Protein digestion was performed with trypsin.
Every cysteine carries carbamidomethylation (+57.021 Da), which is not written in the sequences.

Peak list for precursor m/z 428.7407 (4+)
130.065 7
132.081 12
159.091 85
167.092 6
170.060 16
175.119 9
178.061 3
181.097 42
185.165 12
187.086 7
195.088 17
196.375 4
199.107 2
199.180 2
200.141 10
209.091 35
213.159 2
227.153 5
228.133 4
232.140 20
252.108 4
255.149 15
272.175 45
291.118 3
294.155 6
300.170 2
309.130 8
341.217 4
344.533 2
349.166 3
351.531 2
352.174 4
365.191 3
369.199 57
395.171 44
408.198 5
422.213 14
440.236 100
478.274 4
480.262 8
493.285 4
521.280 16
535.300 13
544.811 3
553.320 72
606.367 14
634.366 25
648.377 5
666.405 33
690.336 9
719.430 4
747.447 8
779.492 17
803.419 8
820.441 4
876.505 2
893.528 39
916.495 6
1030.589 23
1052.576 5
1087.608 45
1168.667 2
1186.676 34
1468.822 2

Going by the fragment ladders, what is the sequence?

The 4+ precursor ion, m/z 428.7407, has neutral mass 1710.934 Da.

y fragments, read from the C-terminus, starting with one water and one proton (19.018):
y1 175.119: +156.101 = R
y2 232.140: +57.021 = G
y3 369.199: +137.059 = H
y4 440.236: +71.037 = A
y5 553.320: +113.084 = L/I
y6 666.405: +113.085 = L/I
y7 779.492: +113.087 = L/I
y8 893.528: +114.036 = N
y9 1030.589: +137.061 = H
y10 1087.608: +57.019 = G
y11 1186.676: +99.068 = V
Delta mass, final y ion to intact peptide (MH+): 525.26 = an unread stretch

Partial sequence: <gap 525.26>VGHNLLLAHGR. L is written for L/I.

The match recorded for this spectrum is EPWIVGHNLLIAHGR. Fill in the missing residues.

EPWI weighs 525.259, for the gap of 525.26.
Whole peptide: calculated 1710.932 Da, measured 1710.934.

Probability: 99%
Fragment ions: immonium W = 159.091, GH-CO internal = 167.092, y1 = 175.119, IV-CO internal = 185.165, GH internal = 195.088, a2 = 199.107, NL-CO internal = 200.141, b2-H2O = 209.091, IV internal = 213.159, NL internal = 228.133, y2 = 232.140, HN internal = 252.108, WI-CO internal = 272.175, VGH internal = 294.155, WI internal = 300.170, GHN internal = 309.130, NLL internal = 341.217, y3-NH3 = 352.174, HNL internal = 365.191, y3 = 369.199, b3-H2O = 395.171, VGHN internal = 408.198, GHNL internal = 422.213, y4 = 440.236, HNLL internal = 478.274, y5 = 553.320, y6 = 666.405, y7 = 779.492, y8-NH3 = 876.505, y8 = 893.528, y9 = 1030.589, y10 = 1087.608, y11 = 1186.676, y13-NH3 = 1468.822